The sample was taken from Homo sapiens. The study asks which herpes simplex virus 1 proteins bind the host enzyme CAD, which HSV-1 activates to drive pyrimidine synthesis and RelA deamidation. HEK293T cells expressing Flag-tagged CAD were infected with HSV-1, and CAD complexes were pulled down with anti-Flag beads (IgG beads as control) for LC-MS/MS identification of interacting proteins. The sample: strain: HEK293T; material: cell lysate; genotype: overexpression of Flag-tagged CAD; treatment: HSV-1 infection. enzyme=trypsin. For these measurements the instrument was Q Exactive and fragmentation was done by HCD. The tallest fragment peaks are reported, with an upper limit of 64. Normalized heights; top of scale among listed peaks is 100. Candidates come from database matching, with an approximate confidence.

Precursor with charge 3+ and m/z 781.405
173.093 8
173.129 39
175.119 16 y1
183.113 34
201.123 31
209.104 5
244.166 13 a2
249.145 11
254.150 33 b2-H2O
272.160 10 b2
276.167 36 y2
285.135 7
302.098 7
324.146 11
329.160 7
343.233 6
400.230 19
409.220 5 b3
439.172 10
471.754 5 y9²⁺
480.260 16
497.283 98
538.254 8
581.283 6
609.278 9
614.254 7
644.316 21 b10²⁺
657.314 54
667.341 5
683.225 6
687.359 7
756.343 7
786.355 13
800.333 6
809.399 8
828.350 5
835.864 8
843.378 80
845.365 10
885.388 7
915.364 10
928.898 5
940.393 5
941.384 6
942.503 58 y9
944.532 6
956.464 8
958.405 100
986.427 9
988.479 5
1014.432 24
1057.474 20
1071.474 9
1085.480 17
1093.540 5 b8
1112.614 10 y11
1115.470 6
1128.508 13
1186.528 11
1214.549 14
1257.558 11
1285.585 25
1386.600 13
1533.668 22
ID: (cam)-TLHEWLQQHGIPGLQGVDTR - 30%